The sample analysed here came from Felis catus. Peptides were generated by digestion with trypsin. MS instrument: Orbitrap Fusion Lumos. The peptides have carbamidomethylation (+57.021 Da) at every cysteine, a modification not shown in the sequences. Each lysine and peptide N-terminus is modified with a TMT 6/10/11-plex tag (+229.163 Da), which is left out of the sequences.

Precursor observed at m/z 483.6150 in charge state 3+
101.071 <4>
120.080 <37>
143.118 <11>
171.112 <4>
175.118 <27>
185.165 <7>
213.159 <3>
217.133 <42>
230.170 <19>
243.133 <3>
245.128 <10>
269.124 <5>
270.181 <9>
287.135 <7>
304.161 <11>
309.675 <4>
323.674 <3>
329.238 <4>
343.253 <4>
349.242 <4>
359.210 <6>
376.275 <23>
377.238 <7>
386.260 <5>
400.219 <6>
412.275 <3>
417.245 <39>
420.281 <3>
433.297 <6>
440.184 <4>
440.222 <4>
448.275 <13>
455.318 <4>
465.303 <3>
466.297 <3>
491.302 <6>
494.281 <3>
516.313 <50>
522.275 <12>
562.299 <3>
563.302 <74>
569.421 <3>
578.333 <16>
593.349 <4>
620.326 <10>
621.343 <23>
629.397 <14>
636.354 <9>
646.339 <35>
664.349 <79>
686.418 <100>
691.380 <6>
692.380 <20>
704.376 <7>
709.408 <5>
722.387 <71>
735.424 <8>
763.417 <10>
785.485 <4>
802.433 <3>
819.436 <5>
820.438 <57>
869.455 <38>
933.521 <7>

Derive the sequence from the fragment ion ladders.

With m/z 483.6150 and charge 3+, the precursor has a neutral mass of 1447.823 Da.

Start at 19.018 (water plus a proton) and follow the y series from the C-terminus:
y1 175.118: +156.100 = R
y2 304.161: +129.043 = E
y3 417.245: +113.084 = L/I
y4 516.313: +99.068 = V
y5 629.397: +113.084 = L/I
y6 686.418: +57.021 = G
y7 785.485: +99.067 = V
Mass difference, last y ion to MH+: 663.35 = an unassigned stretch

b-ion series, N-terminus onward, starting at 1.007 (a proton):
b1 377.238: +376.231 = F with the terminal +229.16
b2 448.275: +71.037 = A
b3 563.302: +115.027 = D
b4 664.349: +101.047 = T
b5 763.417: +99.068 = V
b6 820.438: +57.021 = G
b7 933.521: +113.083 = L/I

With a calculated mass of 1447.824 Da, FADTVGLVIER is the matched peptide. Telling L from I takes more than these masses.

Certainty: very strong
Peak annotations:
m/z 175.118: y1
m/z 304.161: y2
m/z 417.245: y3
m/z 516.313: y4
m/z 629.397: y5
m/z 686.418: y6
m/z 785.485: y7
m/z 377.238: b1
m/z 448.275: b2
m/z 563.302: b3
m/z 664.349: b4
m/z 763.417: b5
m/z 820.438: b6
m/z 933.521: b7
m/z 287.135: y2-NH3
m/z 400.219: y3-NH3
m/z 646.339: b4-H2O
m/z 802.433: b6-H2O
m/z 349.242: a1
m/z 420.281: a2
m/z 636.354: a4
m/z 735.424: a5
m/z 143.118: int. GL-CO
m/z 171.112: int. GL
m/z 185.165: int. LV-CO
m/z 213.159: int. LV
m/z 243.133: int. IE
m/z 270.181: int. VGL
m/z 120.080: immonium F
m/z 230.170: intact tag